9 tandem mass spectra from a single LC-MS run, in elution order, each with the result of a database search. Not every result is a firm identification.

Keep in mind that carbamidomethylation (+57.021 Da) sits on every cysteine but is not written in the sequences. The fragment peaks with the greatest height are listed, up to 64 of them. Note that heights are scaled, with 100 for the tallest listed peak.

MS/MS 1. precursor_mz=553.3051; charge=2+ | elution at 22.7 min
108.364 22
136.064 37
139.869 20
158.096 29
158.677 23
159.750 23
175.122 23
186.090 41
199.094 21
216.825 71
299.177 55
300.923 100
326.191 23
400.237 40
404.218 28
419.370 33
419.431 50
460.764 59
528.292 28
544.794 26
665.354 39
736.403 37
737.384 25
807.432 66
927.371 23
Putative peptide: NALAAHQPQR, fairly confident, 95%
Protein's organism: Brochothrix thermosphacta | Neutral mass: 1104.596 Da
Peak assignments:
108.364 22 unassigned
136.064 37 unassigned
139.869 20 unassigned
158.096 29 a2
158.677 23 unassigned
159.750 23 unassigned
175.122 23 y1
186.090 41 b2
199.094 21 unassigned
216.825 71 unassigned
299.177 55 b3
300.923 100 unassigned
326.191 23 unassigned
400.237 40 y3
404.218 28 y7(2+)
419.370 33 unassigned
419.431 50 unassigned
460.764 59 y8(2+)
528.292 28 y4
544.794 26 precursor-NH3(2+)
665.354 39 y5
736.403 37 y6
737.384 25 unassigned
807.432 66 y7
927.371 23 unassigned

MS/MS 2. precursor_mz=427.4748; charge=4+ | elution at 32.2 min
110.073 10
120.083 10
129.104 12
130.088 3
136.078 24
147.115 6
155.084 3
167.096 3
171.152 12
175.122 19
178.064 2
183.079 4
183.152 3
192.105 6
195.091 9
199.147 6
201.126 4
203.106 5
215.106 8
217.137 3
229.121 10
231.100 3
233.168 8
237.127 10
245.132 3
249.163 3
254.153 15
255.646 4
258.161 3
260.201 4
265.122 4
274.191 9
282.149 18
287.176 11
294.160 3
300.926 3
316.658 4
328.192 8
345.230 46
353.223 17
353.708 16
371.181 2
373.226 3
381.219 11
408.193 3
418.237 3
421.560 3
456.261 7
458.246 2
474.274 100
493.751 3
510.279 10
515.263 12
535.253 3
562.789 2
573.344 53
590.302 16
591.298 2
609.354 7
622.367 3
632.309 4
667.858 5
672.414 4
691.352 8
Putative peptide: no reliable match
Neutral mass: 1705.870 Da

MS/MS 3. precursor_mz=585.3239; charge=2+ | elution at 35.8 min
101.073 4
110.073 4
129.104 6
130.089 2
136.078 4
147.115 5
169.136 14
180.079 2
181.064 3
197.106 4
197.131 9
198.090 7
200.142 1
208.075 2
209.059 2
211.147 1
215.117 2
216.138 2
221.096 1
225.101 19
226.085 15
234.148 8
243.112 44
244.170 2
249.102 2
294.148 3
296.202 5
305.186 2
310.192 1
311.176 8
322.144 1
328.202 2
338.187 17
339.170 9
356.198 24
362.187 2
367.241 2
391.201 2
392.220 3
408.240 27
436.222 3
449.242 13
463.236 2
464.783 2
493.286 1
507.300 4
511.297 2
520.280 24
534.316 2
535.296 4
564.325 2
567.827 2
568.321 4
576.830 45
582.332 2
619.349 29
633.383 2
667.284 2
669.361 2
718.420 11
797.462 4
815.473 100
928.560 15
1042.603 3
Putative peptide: not identified
Neutral mass: 1168.633 Da

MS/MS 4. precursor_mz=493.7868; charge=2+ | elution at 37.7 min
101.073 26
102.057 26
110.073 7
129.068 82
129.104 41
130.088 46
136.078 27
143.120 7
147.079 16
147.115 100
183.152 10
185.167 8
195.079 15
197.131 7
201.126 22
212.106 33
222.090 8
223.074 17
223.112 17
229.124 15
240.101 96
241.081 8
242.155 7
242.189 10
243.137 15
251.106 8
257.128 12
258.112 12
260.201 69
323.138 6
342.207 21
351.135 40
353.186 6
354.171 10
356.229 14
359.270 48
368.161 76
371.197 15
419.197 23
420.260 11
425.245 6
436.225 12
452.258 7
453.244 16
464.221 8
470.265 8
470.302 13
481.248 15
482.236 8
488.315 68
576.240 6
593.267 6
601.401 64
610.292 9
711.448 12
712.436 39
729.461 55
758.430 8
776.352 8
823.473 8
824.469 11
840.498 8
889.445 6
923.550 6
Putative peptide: EQQLEVIK, confident, 98%
Neutral mass: 985.559 Da
Peak assignments:
101.073 26 imm(Q)
102.057 26 a1
110.073 7 unassigned
129.068 82 unassigned
129.104 41 y1-H2O
130.088 46 y1-NH3
136.078 27 unassigned
143.120 7 unassigned
147.079 16 unassigned
147.115 100 y1
183.152 10 unassigned
185.167 8 unassigned
195.079 15 unassigned
197.131 7 unassigned
201.126 22 internal EV-CO
212.106 33 unassigned
222.090 8 unassigned
223.074 17 unassigned
223.112 17 unassigned
229.124 15 internal EV
240.101 96 b2-H2O
241.081 8 unassigned
242.155 7 internal QL
242.189 10 y2-H2O
243.137 15 internal LE
251.106 8 unassigned
257.128 12 internal QQ
258.112 12 b2
260.201 69 y2
323.138 6 unassigned
342.207 21 internal LEV
351.135 40 unassigned
353.186 6 internal QLE-H2O
354.171 10 unassigned
356.229 14 y6-H2O(2+)
359.270 48 y3
368.161 76 b3-H2O
371.197 15 internal QLE
419.197 23 unassigned
420.260 11 y7-H2O(2+)
425.245 6 unassigned
436.225 12 unassigned
452.258 7 unassigned
453.244 16 unassigned
464.221 8 unassigned
470.265 8 internal QLEV
470.302 13 y4-H2O
481.248 15 b4-H2O
482.236 8 b4-NH3
488.315 68 y4
576.240 6 unassigned
593.267 6 unassigned
601.401 64 y5
610.292 9 b5-H2O
711.448 12 y6-H2O
712.436 39 y6-NH3
729.461 55 y6
758.430 8 unassigned
776.352 8 unassigned
823.473 8 unassigned
824.469 11 unassigned
840.498 8 y7-NH3
889.445 6 unassigned
923.550 6 unassigned

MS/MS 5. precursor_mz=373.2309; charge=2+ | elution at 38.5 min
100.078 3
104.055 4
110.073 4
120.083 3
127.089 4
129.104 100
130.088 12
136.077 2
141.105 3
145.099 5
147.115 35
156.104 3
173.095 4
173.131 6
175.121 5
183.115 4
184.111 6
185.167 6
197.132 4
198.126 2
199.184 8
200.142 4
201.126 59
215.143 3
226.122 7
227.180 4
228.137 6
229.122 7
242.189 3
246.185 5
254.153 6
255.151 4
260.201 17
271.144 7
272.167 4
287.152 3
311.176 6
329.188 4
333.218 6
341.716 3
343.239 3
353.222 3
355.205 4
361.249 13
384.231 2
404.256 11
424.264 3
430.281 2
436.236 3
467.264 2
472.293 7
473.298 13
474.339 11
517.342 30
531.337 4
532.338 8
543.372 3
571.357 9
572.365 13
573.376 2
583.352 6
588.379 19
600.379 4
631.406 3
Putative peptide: unknown
Neutral mass: 744.447 Da

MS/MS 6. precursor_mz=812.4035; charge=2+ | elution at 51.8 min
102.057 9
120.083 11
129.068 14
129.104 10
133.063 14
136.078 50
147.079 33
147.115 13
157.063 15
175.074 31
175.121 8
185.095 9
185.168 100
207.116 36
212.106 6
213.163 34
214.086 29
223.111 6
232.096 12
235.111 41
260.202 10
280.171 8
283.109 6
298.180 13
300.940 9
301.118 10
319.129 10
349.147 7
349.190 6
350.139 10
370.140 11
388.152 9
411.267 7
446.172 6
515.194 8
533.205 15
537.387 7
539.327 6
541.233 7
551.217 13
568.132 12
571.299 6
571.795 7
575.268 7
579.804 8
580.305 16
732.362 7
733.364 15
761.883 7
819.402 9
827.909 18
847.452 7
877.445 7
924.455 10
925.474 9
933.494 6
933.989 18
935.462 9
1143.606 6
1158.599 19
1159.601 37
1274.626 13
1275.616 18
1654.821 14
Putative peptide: no peptide assigned
Neutral mass: 1622.792 Da

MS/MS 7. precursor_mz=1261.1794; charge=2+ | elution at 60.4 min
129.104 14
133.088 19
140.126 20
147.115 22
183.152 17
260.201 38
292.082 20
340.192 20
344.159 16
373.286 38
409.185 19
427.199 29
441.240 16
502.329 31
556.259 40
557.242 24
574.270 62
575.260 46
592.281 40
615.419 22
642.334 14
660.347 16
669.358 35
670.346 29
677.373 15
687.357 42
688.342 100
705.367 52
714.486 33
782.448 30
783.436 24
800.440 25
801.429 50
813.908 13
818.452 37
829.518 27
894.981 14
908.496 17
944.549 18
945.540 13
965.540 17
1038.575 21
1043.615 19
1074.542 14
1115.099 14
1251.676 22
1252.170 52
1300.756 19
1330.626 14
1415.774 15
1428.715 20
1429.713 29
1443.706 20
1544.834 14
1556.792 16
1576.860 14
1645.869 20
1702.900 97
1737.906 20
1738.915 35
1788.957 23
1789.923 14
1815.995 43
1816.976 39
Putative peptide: unidentified
Neutral mass: 2520.344 Da

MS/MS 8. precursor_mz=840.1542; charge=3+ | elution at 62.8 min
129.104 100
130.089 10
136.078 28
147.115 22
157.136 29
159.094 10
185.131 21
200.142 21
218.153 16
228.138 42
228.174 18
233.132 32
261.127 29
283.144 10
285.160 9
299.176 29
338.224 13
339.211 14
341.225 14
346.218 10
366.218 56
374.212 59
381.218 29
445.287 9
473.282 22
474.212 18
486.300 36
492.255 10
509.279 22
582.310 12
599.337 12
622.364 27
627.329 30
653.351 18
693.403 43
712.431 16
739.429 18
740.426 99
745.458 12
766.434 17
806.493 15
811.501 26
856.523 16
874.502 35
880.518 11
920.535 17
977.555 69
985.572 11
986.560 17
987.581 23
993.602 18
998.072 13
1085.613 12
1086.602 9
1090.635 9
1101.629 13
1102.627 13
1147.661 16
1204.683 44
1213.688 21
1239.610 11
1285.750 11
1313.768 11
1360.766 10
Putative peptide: none found
Neutral mass: 2517.441 Da

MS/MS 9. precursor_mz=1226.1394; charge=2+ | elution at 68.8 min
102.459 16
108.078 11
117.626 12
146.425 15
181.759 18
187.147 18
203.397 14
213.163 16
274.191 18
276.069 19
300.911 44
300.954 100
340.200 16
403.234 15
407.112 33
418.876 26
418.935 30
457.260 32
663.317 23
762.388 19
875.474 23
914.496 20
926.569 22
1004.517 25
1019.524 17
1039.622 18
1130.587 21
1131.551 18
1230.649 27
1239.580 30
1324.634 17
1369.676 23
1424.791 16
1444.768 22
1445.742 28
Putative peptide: unknown
Neutral mass: 2450.264 Da

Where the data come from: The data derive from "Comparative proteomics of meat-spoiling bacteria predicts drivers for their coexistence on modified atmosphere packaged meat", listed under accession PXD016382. Cells lysed in 8 M urea by bead beating, reduced (DTT), alkylated (chloroacetamide), trypsin digested, desalted; nanoLC C18 50 min gradient on Q Exactive HF-X, DDA, HCD, positive mode, label-free quantification. The sample: material: bacterial cells; medium: meat simulation medium; time: exponential growth phase. The enzyme used for digestion was trypsin. Recorded with HCD fragmentation (instrument: Q Exactive HF-X).